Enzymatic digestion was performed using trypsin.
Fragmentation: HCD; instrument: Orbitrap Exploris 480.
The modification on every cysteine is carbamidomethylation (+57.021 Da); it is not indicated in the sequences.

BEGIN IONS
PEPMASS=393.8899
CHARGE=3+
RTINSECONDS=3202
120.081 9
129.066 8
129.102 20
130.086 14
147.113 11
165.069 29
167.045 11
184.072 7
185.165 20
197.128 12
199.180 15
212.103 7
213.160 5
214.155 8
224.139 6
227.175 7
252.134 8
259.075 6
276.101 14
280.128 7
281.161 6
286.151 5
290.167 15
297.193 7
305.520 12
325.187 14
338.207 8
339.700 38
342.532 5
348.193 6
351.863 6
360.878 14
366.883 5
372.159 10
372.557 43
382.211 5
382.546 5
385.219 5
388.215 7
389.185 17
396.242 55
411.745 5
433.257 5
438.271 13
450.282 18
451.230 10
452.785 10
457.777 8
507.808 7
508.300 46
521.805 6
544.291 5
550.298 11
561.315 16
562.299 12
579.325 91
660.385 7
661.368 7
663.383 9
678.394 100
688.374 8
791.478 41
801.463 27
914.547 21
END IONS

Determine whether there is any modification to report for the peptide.
Yes. What should be reported: oxidation on M1.

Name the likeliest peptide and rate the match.
M[Oxidation]QILVERFK
Estimated probability: 99%
Also possible: none

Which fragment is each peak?
120.081: Imm-F, 129.102: y1-H2O, 130.086: y1-NH3, 147.113: y1, 185.165: internal LV-CO, 199.180: internal IL-CO, 212.103: b2-CH4SO, 213.160: internal LV, 227.175: internal IL, 259.075: b2-NH3, 276.101: b2, 281.161: y4-H2O^2, 286.151: internal ER, 290.167: y4^2, 325.187: b3-CH4SO, 339.700: y5^2, 372.159: b3-NH3, 372.557: precursor-CH4SO^3, 385.219: internal VER, 388.215: precursor-NH3^3, 389.185: b3, 396.242: y6^2, 433.257: y3-NH3, 438.271: b4-CH4SO, 450.282: y3, 452.785: y7^2, 507.808: y8-H2O^2, 508.300: y8-NH3^2, 561.315: y4-H2O, 562.299: y4-NH3, 579.325: y4, 660.385: y5-H2O, 661.368: y5-NH3, 678.394: y5, 791.478: y6

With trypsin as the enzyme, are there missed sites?
Yes: after R7 (1 in all).

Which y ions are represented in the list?
y1, y3, y4, y5, y6 and y7.

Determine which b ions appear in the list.
b2 and b3.